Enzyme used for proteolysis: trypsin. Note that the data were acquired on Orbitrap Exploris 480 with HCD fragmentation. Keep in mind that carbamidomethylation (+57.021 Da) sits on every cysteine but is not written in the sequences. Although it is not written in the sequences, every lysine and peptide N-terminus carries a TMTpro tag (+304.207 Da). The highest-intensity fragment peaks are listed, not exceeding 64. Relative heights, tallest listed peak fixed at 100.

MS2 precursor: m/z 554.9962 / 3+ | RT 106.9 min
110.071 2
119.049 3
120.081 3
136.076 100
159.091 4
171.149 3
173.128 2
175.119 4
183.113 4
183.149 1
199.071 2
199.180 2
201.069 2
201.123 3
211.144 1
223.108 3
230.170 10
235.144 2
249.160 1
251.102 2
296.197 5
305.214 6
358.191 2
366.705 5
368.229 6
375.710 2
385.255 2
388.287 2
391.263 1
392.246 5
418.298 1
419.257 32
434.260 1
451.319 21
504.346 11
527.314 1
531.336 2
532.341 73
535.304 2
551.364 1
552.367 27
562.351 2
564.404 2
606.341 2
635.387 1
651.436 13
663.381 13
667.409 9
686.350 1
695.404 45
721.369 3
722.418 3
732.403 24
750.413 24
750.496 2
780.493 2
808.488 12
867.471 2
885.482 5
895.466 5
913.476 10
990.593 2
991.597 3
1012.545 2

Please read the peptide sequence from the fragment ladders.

The precursor is at m/z 554.9962, its charge is 3+, and its neutral mass is 1661.967 Da.

y series (read from the C-terminus; start 19.018, water plus a proton):
y1 451.319: +432.301 = K(+304.21)
y2 552.367: +101.048 = T
y3 651.436: +99.069 = V
MH+ exceeds the last y ion by 1011.54, corresponding to a gap (residues unknown)

b-ion series, N-terminus onward, starting at 1.007 (a proton):
b1 419.257: +418.250 = N with the terminal +304.21
b2 532.341: +113.084 = L/I
b3 663.381: +131.040 = M
b4 750.413: +87.032 = S
b5 913.476: +163.063 = Y
b6 1012.545: +99.069 = V
MH+ minus water minus the last b ion: 632.42 = a gap (residues unknown)

Spectrum assigned to NLMSYVVTK (calc. 1661.967 Da). These steps cannot tell L from I.

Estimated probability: 0.99
Interpreted peaks:
136.076  imm. Y
173.128  int(VT-CO)
183.113  int(VT-H2O)
201.123  int(VT)
223.108  int(SY-CO)
251.102  int(SY)
305.214  intact tag
391.263  a1
419.257  b1
451.319  y1
504.346  a2
532.341  b2
552.367  y2
635.387  a3
651.436  y3
663.381  b3
722.418  a4
732.403  b4-H2O
750.413  b4
885.482  a5
895.466  b5-H2O
913.476  b5
1012.545  b6